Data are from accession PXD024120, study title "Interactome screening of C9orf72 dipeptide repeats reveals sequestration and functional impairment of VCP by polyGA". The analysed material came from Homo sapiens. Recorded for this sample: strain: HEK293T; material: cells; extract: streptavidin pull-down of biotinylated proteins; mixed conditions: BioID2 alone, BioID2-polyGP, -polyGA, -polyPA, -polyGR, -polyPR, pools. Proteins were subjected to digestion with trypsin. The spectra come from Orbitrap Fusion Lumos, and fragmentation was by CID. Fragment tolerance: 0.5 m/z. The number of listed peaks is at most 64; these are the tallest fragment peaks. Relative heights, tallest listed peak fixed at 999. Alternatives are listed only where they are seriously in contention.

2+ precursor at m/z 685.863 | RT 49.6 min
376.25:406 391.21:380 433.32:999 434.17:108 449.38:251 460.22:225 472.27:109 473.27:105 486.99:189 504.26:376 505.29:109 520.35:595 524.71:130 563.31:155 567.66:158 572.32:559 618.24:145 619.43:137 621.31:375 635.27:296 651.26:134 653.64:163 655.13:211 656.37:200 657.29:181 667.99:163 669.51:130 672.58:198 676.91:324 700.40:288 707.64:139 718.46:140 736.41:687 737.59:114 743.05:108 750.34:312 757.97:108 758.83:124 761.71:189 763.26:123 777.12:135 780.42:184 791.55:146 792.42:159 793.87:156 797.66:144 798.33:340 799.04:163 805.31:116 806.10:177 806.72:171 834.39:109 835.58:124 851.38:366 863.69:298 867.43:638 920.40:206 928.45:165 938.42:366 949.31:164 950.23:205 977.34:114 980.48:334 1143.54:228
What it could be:
* NIYLMDTSGK[+229.1629] (0.99)
PTMs: a TMT 6/10/11-plex tag on K10
Intensity explained: 54%
Bond coverage: 8 of 9
Protein match: Replication protein A 70 kDa DNA-binding subunit (RPA1, P27694)
Location: 345-354
Protein's organism: Homo sapiens
Precursor neutral mass: 1369.711 Da
Stretches of unproven order: N1-I2
Identified fragments:
  376.25 y1
  391.21 b3
  433.32 y2
  434.17 y2 M+1
  504.26 b4
  505.29 b4 M+1
  520.35 y3
  572.32 y8(2+)
  618.24 b5-17
  621.31 y4
  635.27 b5
  676.91 precursor-18(2+)
  736.41 y5
  737.59 y5 M+1
  750.34 b6
  834.39 b7-17
  851.38 b7
  867.43 y6
  920.40 b8-18
  938.42 b8
  977.34 b9-18
  980.48 y7
  1143.54 y8